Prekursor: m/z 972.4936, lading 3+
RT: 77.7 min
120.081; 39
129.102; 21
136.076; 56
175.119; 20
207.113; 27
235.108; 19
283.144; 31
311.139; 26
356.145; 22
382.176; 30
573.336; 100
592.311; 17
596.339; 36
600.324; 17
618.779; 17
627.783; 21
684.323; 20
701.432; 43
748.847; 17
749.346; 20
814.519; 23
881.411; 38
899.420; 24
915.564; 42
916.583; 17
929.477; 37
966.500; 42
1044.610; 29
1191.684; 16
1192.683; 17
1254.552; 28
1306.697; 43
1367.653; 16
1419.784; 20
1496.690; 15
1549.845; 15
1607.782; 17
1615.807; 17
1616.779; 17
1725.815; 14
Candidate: EPSLRDSNPEEIEIDFETLKPSTLR, probability 99%
PTMs: none | Formula: C126H203N33O46 | Calculated monoisotopic mass: 2914.4560 Da | Precursor error: +1.0 ppm | Bond coverage: 13 of 24 | From protein: Bromodomain-containing protein 2 (BRD2, P25440) | Taxon: Homo sapiens | Neutral mass: 2914.459 Da | Order not shown by the fragments: P2-N8, P9-E11, P21-L24
Annotation: {"120.08": "imm F", "175.12": "y1", "356.15": "internal-PEE", "573.34": "y5", "596.34": "y10 2+", "618.78": "b11-H2O 2+", "627.78": "b11 2+", "684.32": "b12 2+", "701.43": "y6", "748.85": "b13 2+", "749.35": "b13 2+ 13C", "814.52": "y7", "881.41": "b8-H2O", "899.42": "b8", "915.56": "y8", "929.48": "y24 3+", "966.50": "precursor-H2O 3+", "1044.61": "y9", "1191.68": "y10", "1192.68": "y10 13C", "1254.55": "b11", "1306.70": "y11", "1367.65": "b12", "1419.78": "y12", "1496.69": "b13"}

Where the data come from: Taxonomy: Homo sapiens. The sample: extract: whole proteome; method: triplex SILAC (light/medium/heavy), basic reversed-phase fractionation, Q Exactive; silac mix: light DMSO, medium lenalidomide 1 uM, heavy lenalidomide 10 uM; fraction: 03. The digestion used trypsin. The method of fragmentation was HCD.